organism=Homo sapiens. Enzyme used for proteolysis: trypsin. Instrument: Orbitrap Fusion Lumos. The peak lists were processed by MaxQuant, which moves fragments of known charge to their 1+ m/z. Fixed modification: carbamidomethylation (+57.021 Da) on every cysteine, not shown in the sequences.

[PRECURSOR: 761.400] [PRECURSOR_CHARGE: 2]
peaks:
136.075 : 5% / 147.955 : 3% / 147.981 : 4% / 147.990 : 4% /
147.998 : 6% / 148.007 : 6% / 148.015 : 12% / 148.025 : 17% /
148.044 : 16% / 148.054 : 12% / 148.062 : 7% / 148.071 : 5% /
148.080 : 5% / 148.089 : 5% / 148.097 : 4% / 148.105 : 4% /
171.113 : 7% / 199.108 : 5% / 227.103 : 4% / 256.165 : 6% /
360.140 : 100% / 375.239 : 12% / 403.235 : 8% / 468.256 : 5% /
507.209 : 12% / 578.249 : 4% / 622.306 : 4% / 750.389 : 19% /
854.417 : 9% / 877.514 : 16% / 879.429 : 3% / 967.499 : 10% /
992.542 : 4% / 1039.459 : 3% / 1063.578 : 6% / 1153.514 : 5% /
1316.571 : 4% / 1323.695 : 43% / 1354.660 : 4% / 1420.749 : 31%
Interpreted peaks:
Imm-Y: 136.075
a2: 171.113
b2: 199.108
y8: 877.514
y9: 992.542
y10: 1063.578
y12: 1323.695
y13: 1420.749
Shortlist:
1. TPPYADPSLQAPVR(+10.01)	75%
Measured neutral mass: 1520.785 Da